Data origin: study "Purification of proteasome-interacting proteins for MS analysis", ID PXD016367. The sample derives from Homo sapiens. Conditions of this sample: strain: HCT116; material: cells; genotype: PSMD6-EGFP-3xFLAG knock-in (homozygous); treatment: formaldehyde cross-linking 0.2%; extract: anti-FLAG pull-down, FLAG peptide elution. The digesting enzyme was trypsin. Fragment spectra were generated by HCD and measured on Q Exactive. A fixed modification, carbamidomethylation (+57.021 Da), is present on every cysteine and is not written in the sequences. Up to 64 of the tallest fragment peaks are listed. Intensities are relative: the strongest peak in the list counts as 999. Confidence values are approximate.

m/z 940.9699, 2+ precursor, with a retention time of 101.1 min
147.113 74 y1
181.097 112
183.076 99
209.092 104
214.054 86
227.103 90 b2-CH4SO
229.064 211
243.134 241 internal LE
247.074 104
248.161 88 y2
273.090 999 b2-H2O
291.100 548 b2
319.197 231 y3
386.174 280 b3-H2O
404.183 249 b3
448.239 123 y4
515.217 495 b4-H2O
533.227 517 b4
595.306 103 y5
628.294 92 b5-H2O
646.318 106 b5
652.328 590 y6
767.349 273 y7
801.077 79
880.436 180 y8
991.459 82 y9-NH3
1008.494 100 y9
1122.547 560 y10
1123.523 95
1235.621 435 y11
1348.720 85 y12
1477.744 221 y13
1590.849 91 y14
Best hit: [Acetyl]-TM[Oxidation]LELLNQLDGFEATK
Chance of being right: 0.80